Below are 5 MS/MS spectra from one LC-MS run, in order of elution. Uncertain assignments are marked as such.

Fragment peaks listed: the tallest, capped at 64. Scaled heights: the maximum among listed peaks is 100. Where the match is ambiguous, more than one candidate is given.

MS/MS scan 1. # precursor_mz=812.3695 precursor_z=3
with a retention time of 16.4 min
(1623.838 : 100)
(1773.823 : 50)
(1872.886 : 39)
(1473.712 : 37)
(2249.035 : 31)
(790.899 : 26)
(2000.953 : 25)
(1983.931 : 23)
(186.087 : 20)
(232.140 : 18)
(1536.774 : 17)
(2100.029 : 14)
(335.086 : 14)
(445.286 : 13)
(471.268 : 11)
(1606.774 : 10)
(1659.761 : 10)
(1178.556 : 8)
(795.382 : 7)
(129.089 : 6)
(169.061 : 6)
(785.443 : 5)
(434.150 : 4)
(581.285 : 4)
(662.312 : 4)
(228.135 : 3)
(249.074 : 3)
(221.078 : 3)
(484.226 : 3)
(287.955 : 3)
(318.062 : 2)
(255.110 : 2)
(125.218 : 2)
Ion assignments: 169.061: b2-NH3; 186.087: b2; 221.078: int(C[Methylthio]V-CO); 228.135: int(VQ); 232.140: y2; 249.074: int(C[Methylthio]V); 318.062: b3-NH3; 335.086: b3; 434.150: b4; 484.226: y4; 581.285: y5; 1473.712: y13; 1659.761: y15; 1773.823: y16; 1872.886: y17; 1983.931: y18-NH3; 2000.953: y18; 2100.029: y19; 2249.035: y20
Assignment: GQC[Methylthio]VQVNADGRPHGPQYPHDGR via the M+1 peak, 0.90
Mods: methylthio (MMTS) blocking on C3 | Calculated mass: 2433.0815 Da | Bond coverage: 10 of 21

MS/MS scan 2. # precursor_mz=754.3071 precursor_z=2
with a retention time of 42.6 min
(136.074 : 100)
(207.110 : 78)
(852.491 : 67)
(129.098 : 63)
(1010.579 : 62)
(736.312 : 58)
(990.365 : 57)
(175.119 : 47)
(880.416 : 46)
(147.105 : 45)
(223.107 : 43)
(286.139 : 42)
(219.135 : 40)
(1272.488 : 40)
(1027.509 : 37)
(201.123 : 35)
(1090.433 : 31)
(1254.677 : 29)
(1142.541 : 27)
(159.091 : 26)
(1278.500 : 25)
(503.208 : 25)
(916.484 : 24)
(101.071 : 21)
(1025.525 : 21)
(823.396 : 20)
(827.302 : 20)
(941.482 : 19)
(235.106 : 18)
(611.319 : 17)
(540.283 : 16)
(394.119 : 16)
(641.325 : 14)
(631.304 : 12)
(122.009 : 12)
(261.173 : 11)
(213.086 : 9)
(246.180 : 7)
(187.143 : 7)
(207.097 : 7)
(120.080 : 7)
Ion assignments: 136.074: imm Y; 207.110: a2; 235.106: b2; 246.180: y2; 540.283: y4; 611.319: y5; 823.396: y7; 880.416: y8; 1272.488: y12
Assignment: AYGGC[Methylthio]EGPDAMYVK via the M+1 peak, 0.90
Mods: methylthio (MMTS) blocking on C5 | Calculated mass: 1505.5989 Da | Bond coverage: 6 of 13

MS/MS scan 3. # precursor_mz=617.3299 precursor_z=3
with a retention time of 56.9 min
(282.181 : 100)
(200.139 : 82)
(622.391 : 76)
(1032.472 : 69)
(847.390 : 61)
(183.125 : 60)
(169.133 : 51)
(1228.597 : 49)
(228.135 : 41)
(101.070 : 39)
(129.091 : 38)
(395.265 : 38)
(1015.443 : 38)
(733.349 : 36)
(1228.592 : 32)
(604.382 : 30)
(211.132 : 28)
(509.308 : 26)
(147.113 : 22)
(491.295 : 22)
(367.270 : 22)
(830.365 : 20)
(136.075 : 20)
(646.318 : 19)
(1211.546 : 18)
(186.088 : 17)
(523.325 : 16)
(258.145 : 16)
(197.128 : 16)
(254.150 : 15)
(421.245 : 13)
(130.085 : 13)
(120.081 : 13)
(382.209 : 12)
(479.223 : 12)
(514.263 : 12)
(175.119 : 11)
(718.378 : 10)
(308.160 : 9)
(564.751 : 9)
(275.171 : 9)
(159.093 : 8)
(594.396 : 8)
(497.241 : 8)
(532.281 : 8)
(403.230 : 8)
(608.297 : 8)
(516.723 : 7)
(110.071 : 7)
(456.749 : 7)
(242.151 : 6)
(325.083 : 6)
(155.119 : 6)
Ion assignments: 101.070: a1; 130.085: y1-NH3; 147.113: y1; 169.133: int(VP-CO); 186.088: int(GQ); 197.128: int(VP); 200.139: a2; 228.135: b2; 254.150: int(PVG); 258.145: y2-NH3; 275.171: y2; 282.181: int(PLA); 308.160: b3-NH3; 382.209: int(PVGQ); 395.265: int(PLAL); 403.230: y3; 421.245: b4-NH3; 479.223: y8-H2O^2; 491.295: b5-H2O; 509.308: b5; 514.263: y4-H2O; 594.396: a6; 604.382: b6-H2O; 622.391: b6; 646.318: y5; 733.349: y6; 830.365: y7-NH3; 847.390: y7; 1015.443: y9-NH3; 1032.472: y9; 1228.592: y11
Assignment: QVPLALPVGQNSNEQQK, 0.99
Mods: none | Calculated mass: 1848.9694 Da | Bond coverage: 10 of 16

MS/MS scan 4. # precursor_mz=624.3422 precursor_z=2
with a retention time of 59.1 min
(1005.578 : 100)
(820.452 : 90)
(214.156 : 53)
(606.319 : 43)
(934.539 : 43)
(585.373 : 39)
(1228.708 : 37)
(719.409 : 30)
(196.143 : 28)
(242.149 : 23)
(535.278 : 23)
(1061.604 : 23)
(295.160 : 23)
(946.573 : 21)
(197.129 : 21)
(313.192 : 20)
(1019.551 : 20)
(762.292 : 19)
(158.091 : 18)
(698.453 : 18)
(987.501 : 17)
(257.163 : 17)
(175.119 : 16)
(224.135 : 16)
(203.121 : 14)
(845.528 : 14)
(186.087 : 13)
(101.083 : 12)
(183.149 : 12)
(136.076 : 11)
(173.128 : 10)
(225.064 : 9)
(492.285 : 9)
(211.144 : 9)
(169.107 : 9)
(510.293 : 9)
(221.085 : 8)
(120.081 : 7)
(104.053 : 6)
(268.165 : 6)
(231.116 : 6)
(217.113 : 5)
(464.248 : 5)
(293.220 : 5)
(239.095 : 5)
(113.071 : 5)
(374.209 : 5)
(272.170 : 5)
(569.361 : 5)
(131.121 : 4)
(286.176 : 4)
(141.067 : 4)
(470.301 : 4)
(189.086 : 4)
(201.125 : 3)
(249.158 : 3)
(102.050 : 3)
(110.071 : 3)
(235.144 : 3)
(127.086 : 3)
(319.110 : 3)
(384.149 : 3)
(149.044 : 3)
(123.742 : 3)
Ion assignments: 120.081: imm F; 158.091: a2; 175.119: y1; 186.087: b2; 384.149: b4-H2O; 470.301: y4-H2O; 585.373: y5; 698.453: y6; 845.528: y7; 946.573: y8; 1061.604: y9
Assignment: NADTFLPVTLR via the M+1 peak, 0.99
Mods: none | Calculated mass: 1245.6717 Da | Bond coverage: 6 of 10

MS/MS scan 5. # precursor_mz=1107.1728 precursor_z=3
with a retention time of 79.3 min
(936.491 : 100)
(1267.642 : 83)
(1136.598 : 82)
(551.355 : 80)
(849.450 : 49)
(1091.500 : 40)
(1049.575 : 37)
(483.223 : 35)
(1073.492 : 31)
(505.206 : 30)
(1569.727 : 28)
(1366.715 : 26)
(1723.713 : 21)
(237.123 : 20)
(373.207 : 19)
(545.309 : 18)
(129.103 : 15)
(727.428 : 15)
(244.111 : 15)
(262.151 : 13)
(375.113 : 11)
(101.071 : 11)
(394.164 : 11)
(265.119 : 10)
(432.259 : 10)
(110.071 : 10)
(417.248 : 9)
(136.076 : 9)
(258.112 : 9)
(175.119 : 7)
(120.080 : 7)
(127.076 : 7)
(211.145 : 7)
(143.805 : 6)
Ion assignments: 101.071: imm Q; 120.080: imm F; 175.119: y1; 262.151: y2; 375.113: int(PC[Methylthio]Q); 432.259: y4; 505.206: b4; 849.450: y8; 936.491: y9; 1049.575: y10; 1073.492: b9-H2O; 1091.500: b9; 1136.598: y11; 1267.642: y12; 1366.715: y13
Assignment: ENNFKIESEPC[Methylthio]QQETEVMSLSAQAFAVSR via the M+1 peak, 0.80

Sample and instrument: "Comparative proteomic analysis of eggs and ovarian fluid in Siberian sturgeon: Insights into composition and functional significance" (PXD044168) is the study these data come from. Origin (species): Acipenser baerii. Comparative proteomic study of eggs and ovarian fluid collected from the same five hormonally stimulated Siberian sturgeon females in the spawning season. The aim was to characterise the protein composition of both materials and identify differentially abundant proteins and their functions. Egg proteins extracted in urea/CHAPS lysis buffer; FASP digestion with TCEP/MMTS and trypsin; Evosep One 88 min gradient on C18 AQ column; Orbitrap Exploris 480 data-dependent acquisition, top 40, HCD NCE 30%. The protein sample was treated with trypsin for digestion. Source instrument: Orbitrap Exploris 480.